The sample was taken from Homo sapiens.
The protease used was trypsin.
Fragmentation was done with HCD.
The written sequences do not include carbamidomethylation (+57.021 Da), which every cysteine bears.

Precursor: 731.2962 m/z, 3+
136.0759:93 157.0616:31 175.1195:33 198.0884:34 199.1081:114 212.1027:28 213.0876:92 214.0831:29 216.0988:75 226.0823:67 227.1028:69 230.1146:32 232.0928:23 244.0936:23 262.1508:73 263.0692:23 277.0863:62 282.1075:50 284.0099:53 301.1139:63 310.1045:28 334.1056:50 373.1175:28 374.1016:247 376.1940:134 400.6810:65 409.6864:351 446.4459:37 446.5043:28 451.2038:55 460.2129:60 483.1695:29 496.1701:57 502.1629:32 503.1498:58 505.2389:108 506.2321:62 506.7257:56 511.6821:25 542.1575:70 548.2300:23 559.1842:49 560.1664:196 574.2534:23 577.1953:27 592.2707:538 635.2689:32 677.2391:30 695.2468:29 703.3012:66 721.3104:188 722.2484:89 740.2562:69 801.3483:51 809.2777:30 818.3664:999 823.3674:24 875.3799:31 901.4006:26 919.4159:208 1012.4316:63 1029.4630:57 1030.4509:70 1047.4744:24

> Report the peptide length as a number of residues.
Its length is 20 residues.

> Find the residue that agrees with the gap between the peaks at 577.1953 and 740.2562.
A gap of 163.0609 fits tyrosine (Y), residue mass 163.0633.

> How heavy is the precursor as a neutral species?
With 1.00728 as the proton mass, (m/z − 1.00728) × 3 = 2190.867 Da.

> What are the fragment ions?
175.1195: y1
262.1508: y2
376.1940: y3
505.2389: y4
592.2707: y5
721.3104: y6
818.3664: y7
409.6864: y7++
919.4159: y8
460.2129: y8++
1047.4744: y9
244.0936: b2
577.1953: b5
740.2562: b6
703.3012: y6-H2O
400.6810: y7-H2O++
901.4006: y8-H2O
451.2038: y8-H2O++
1029.4630: y9-H2O
1030.4509: y9-NH3
226.0823: b2-H2O
373.1175: b3-H2O
374.1016: b3-NH3
502.1629: b4-H2O
503.1498: b4-NH3
559.1842: b5-H2O
560.1664: b5-NH3
722.2484: b6-H2O
809.2777: b7-H2O
216.0988: a2
199.1081: TP internal
212.1027: QT-H2O internal
214.0831: SSG-H2O internal
227.1028: PE internal
230.1146: QT internal
232.0928: SSG internal
263.0692: DM(ox) internal
277.0863: M(ox)E internal
334.1056: M(ox)EG internal
136.0759: immonium Y

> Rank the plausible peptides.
{"QDM(ox)EGYSSSGSQTPESENSR": "99%"}